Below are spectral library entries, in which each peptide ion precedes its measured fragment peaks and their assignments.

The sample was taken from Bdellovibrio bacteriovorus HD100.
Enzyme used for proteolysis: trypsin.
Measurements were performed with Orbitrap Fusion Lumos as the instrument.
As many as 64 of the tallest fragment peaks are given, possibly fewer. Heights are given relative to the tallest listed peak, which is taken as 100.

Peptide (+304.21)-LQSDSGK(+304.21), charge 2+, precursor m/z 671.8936
-----
225.328 7
226.816 96
226.832 35
230.170 24
269.712 7
281.758 7
305.215 26 whole tag
388.289 9
390.303 24 a(1)
418.299 52 b(1)
424.481 7
435.430 7
451.320 20 y(1)
477.119 9
508.341 20 y(2)
526.324 16
546.357 25 b(2)
561.842 10
595.372 39 y(3)
597.358 9
663.380 10 prec-NH3++
710.401 10 y(4)
745.514 9
748.415 47 b(4)
797.434 25 y(5)
835.441 9 b(5)
925.494 23 y(6)
1038.577 16
1113.618 21
1180.658 11
1181.646 86
1183.646 82
1184.653 100
1187.664 62
-----
Confidence: 99%

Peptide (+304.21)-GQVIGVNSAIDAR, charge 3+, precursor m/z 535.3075
-----
175.118 6 y(1)
202.081 5 NS internal
225.041 4
226.825 11
231.653 4
239.094 5
245.650 3
246.155 47 y(2)
273.119 3 NSA internal
299.060 7
301.058 2
305.214 3 whole tag
327.165 1
344.154 4 y(3)-NH3
351.725 5
358.171 2 GVNS internal
361.182 10 y(3)
362.235 10 b(1)
379.261 6
380.237 3
411.196 1
415.034 2
429.207 1
451.320 2
457.240 1 y(4)-NH3
462.298 9 a(2)
474.265 10 y(4)
489.290 6
490.293 89 b(2)
545.302 17 y(5)
560.366 1
561.366 22 a(3)
572.332 2 b(3)-NH3
588.358 6
589.361 100 b(3)
600.319 1
614.323 4 y(6)-H2O
632.269 1
632.334 23 y(6)
642.320 1
672.359 1
674.450 3 a(4)
702.444 18 b(4)
712.331 2
728.365 4 y(7)-H2O
729.351 9 y(7)-NH3
746.376 42 y(7)
758.465 3
759.465 43 b(5)
828.420 2 y(8)-NH3
830.538 2 a(6)
845.443 6 y(8)
858.534 3 b(6)
867.424 1
884.454 4 y(9)-H2O
885.438 9 y(9)-NH3
902.465 44 y(9)
998.535 1
1015.549 4 y(10)
-----
Confidence: 99%

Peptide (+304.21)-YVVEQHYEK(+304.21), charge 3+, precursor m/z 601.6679
-----
110.071 83 imm H
221.103 6
226.810 7
226.827 30
230.170 13
240.098 4 EQ-H2O internal
249.098 11
258.109 4 EQ internal
266.124 4 QH internal
273.134 10 HY-CO internal
301.129 7 HY internal
305.213 17 whole tag
323.224 4
333.711 5
388.288 10
395.166 6 EQH internal
412.159 5
420.242 7
440.282 7 a(1)
440.745 31 y(4)++
451.320 64 y(1)
468.277 47 b(1)
495.770 9 y(5)-H2O++
496.263 10 y(5)-NH3++
516.795 15
530.790 32 b(6)++
535.308 11
539.351 9 a(2)
562.352 13 y(2)-H2O
567.346 83 b(2)
580.362 91 y(2)
583.825 56
592.830 18
612.319 4 b(7)++
638.418 6 a(3)
666.414 70 b(3)
676.844 8 b(8)++
743.425 100 y(3)
767.463 8 a(4)
795.456 86 b(4)
812.486 20
821.435 12
822.431 13
823.943 13
880.482 28 y(4)
895.518 13 a(5)
922.511 4
923.515 89 b(5)
990.530 4 y(5)-H2O
991.518 5 y(5)-NH3
1023.518 5
1041.538 4
1042.530 5
1043.538 5 b(6)-NH3
1044.541 7
1047.553 5
1060.576 7 b(6)
1137.583 6 y(6)
1236.654 4 y(7)
1480.730 6
1484.732 5
1488.764 4
1490.757 4
1492.748 6
-----
Confidence: 99%